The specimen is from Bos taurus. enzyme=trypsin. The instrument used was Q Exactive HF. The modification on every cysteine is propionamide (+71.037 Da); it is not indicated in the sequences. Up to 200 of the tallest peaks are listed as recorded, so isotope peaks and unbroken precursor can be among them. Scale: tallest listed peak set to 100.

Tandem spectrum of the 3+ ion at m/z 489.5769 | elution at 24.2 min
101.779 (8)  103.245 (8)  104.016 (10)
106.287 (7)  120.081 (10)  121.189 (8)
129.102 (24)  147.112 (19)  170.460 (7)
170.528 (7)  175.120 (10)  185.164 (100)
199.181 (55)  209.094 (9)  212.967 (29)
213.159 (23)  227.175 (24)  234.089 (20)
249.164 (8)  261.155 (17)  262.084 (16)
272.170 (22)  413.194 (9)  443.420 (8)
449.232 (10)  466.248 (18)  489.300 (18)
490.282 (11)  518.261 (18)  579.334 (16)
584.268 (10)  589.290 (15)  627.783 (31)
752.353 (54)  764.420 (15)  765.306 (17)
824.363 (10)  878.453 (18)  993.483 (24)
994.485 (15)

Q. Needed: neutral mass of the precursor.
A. Mass (neutral) 1465.709 Da, computed as (m/z − 1.00728) × 3.

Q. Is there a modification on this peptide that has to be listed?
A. No reportable modification.

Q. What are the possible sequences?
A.
1. VISCDGGGGALGHPR (high, 99%)

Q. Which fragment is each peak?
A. 175.120 y1 | 272.170 y2 | 466.248 y4 | 579.334 y5 | 764.420 y8 | 878.453 y10 | 993.483 y11 | 584.268 y12++ | 627.783 y13++ | 213.159 b2 | 185.164 a2 | 234.089 internal-SC-CO | 262.084 internal-SC | 994.485 y11 iso1

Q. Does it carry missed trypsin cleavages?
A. None.

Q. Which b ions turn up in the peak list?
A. b2.

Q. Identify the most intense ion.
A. Identity of m/z 185.164: a2 - the first 2 residues (VI), charge 1+, minus CO.